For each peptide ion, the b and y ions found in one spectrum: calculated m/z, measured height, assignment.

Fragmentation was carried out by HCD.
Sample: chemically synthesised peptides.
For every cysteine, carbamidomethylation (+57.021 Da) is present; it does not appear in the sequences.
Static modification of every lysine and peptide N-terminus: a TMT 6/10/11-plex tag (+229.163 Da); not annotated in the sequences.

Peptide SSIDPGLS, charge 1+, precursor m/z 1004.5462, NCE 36
317.202; 10 [b1+]
373.208; 4 [y4+]
404.234; 29 [b2+]
517.318; 12 [b3+]
632.345; 100 [b4+]
729.398; 2 [b5+]
786.419; 8 [b6+]
899.504; 3 [b7+]

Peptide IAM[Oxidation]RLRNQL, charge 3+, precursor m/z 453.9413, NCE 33
132.102; 33 [y1+]
260.160; 4 [y2+]
265.656; 1 [y4++]
343.254; 36 [b1+]
359.218; 22 [b4++]
400.248; 100 [y6++]
414.291; 53 [b2+]
415.760; 9 [b5++]
493.810; 6 [b6++]
509.285; 5 [y8++]
530.305; 16 [y4+]
550.832; 22 [b7++]
561.327; 8 [b3+]
643.389; 21 [y5+]

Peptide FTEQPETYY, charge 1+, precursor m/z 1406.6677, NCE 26
377.239; 6 [b1+]
478.286; 7 [b2+]
607.329; 24 [b3+]
672.288; 8 [y5+]
735.387; 100 [b4+]
800.346; 2 [y6+]
832.440; 5 [b5+]
961.483; 25 [b6+]
1030.436; 2 [y8+]
1062.531; 30 [b7+]
1225.594; 38 [b8+]

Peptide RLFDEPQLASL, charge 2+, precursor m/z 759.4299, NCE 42
132.102; 11 [y1+]
219.134; 21 [y2+]
386.271; 10 [b1+]
445.750; 43 [b5++]
494.277; 47 [b6++]
499.355; 1 [b2+]
558.306; 100 [b7++]
614.848; 10 [b8++]
646.424; 5 [b3+]
650.367; 4 [b9++]
761.451; 50 [b4+]
890.493; 16 [b5+]
987.546; 4 [b6+]
1115.605; 18 [b7+]

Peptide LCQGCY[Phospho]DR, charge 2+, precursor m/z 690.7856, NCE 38
175.119; 100 [y1+]
290.146; 5 [y2+]
343.254; 40 [b1+]
503.285; 26 [b2+]
533.176; 4 [y3+]
631.344; 21 [b3+]
688.365; 20 [b4+]
693.206; 4 [y4+]
750.228; 23 [y5+]
848.396; 18 [b5+]
1038.317; 9 [y7+]
1091.425; 3 [b6+]
1206.452; 19 [b7+]

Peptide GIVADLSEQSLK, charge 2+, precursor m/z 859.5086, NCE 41
287.192; 82 [b1+]
376.276; 76 [y1+]
400.276; 100 [b2+]
489.360; 24 [y2+]
499.344; 61 [b3+]
570.381; 26 [b4+]
576.392; 28 [y3+]
685.408; 99 [b5+]
704.450; 15 [y4+]
798.492; 18 [b6+]
833.493; 7 [y5+]
885.524; 13 [b7+]
920.525; 13 [y6+]
1014.567; 9 [b8+]
1033.609; 10 [y7+]
1142.625; 7 [b9+]
1148.636; 5 [y8+]
1219.673; 7 [y9+]
1229.657; 4 [b10+]
1318.742; 3 [y10+]

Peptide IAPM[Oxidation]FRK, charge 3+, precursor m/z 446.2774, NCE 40
266.692; 3 [y2++]
340.226; 11 [y3++]
343.254; 41 [b1+]
376.276; 43 [y1+]
414.291; 100 [b2+]
511.344; 5 [b3+]
658.380; 2 [b4+]

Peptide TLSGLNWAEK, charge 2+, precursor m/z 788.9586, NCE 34
331.218; 80 [b1+]
376.276; 100 [y1+]
444.302; 65 [b2+]
505.318; 52 [y2+]
531.334; 44 [b3+]
576.355; 57 [y3+]
588.355; 32 [b4+]
623.853; 1 [y9++]
701.440; 38 [b5+]
762.435; 43 [y4+]
815.482; 52 [b6+]
876.478; 36 [y5+]
989.562; 10 [y6+]
1001.562; 22 [b7+]
1046.583; 26 [y7+]
1072.599; 19 [b8+]
1133.615; 38 [y8+]
1201.641; 26 [b9+]
1246.699; 22 [y9+]

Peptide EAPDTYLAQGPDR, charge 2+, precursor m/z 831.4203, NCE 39
175.119; 60 [y1+]
290.146; 1 [y2+]
359.213; 100 [b1+]
387.199; 7 [y3+]
430.250; 60 [b2+]
444.220; 16 [y4+]
527.303; 2 [b3+]
572.279; 7 [y5+]
642.330; 37 [b4+]
643.316; 18 [y6+]
743.377; 18 [b5+]
756.400; 8 [y7+]
906.441; 24 [b6+]
919.463; 6 [y8+]
1019.525; 14 [b7+]
1020.511; 43 [y9+]
1090.562; 10 [b8+]
1135.538; 5 [y10+]
1218.620; 6 [b9+]
1232.591; 32 [y11+]
1275.642; 2 [b10+]
1303.628; 20 [y12+]
1487.722; 5 [b12+]

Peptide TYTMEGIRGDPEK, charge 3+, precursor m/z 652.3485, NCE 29
301.689; 6 [y3++]
331.218; 13 [b1+]
376.276; 32 [y1+]
494.281; 7 [b2+]
505.318; 8 [y2+]
550.817; 14 [y8++]
591.313; 5 [b8++]
595.329; 14 [b3+]
602.371; 100 [y3+]
677.337; 93 [b10++]
726.369; 10 [b4+]
731.382; 3 [y11++]
774.419; 8 [y5+]
790.385; 4 [b12++]
812.914; 5 [y12++]
855.412; 15 [b5+]
912.433; 18 [b6+]
1025.517; 5 [b7+]
1353.667; 3 [b10+]

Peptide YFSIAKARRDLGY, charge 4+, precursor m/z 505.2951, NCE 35
182.081; 58 [y1+]
239.103; 29 [y2+]
393.234; 60 [b1+]
403.242; 4 [y8+++]
465.955; 7 [b8+++]
493.626; 7 [y11+++]
517.989; 7 [b9+++]
540.302; 54 [b2+]
542.649; 33 [y12+++]
556.331; 15 [b10+++]
584.860; 12 [b6++]
594.026; 6 [b11+++]
613.033; 8 [b12+++]
620.379; 12 [b7++]
623.315; 6 [y5+]
627.334; 100 [b3+]
639.878; 11 [y9++]
696.420; 4 [y10++]
698.429; 6 [b8++]
739.936; 8 [y11++]
740.418; 19 [b4+]
813.470; 17 [y12++]

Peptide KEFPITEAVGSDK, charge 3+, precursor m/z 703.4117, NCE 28
358.739; 9 [b2++]
367.716; 3 [y5++]
376.276; 20 [y1+]
432.273; 19 [b3++]
480.800; 7 [b4++]
491.303; 7 [y2+]
537.342; 26 [b5++]
578.335; 14 [y3+]
587.865; 18 [b6++]
623.348; 3 [y10++]
635.356; 63 [y4+]
652.387; 46 [b7++]
687.905; 100 [b8++]
716.471; 2 [b2+]
734.425; 21 [y5+]
737.440; 54 [b9++]
765.950; 14 [b10++]
805.462; 9 [y6+]
809.466; 3 [b11++]
863.539; 3 [b3+]
866.980; 6 [b12++]
934.504; 4 [y7+]
1035.552; 6 [y8+]
1073.676; 2 [b5+]
1148.636; 1 [y9+]
1245.689; 3 [y10+]

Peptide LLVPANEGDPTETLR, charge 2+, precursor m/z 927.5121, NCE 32
175.119; 10 [y1+]
288.203; 2 [y2+]
343.254; 44 [b1+]
389.251; 9 [y3+]
456.338; 90 [b2+]
518.293; 1 [y4+]
555.407; 100 [b3+]
650.312; 3 [y12++]
716.394; 96 [y6+]
723.497; 2 [b5+]
837.540; 1 [b6+]
888.442; 4 [y8+]
966.582; 2 [b7+]
1017.485; 1 [y9+]
1131.528; 1 [y10+]
1138.631; 18 [b9+]
1202.565; 1 [y11+]
1299.618; 37 [y12+]
1398.686; 6 [y13+]
1511.770; 6 [y14+]